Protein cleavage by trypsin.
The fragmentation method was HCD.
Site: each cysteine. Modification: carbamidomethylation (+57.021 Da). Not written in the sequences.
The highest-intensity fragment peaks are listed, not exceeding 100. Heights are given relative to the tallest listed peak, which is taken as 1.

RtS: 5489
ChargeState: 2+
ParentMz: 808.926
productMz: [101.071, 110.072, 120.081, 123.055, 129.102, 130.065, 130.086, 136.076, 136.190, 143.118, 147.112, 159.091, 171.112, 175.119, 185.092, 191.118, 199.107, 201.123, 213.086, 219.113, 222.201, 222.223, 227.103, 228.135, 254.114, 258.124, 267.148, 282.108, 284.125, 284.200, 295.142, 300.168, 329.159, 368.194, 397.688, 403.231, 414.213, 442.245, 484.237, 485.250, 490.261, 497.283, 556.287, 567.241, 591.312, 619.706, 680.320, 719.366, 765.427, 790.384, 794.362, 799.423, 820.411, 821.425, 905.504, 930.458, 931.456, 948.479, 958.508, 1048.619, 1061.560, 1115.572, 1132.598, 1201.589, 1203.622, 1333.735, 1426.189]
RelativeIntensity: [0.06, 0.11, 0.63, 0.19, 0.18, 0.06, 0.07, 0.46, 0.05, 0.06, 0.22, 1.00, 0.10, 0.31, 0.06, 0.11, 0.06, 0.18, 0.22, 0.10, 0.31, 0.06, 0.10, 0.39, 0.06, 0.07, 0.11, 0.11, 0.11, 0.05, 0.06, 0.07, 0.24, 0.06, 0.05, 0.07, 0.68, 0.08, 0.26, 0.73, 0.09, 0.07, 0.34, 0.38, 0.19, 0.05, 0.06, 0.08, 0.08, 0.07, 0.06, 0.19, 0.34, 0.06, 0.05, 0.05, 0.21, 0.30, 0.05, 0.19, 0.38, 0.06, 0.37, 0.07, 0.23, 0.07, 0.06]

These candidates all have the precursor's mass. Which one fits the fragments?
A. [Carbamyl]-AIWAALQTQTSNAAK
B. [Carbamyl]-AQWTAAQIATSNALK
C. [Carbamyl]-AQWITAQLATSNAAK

Answer: A, [Carbamyl]-AIWAALQTQTSNAAK.

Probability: 99%
What each peak is: 101.071 imm(Q); 129.102 y1-H2O; 130.086 y1-NH3; 147.112 y1; 159.091 imm(W); 201.123 y2-NH3; 228.135 b2; 258.124 WA internal; 300.168 IW internal; 329.159 WAA internal; 403.231 y4; 414.213 b3; 442.245 IWAA internal; 485.250 b4; 490.261 y5; 556.287 b5; 591.312 y6; 719.366 y7; 820.411 y8; 930.458 y9-H2O; 931.456 y9-NH3; 948.479 y9; 1061.560 y10; 1115.572 y11-NH3; 1132.598 y11; 1203.622 y12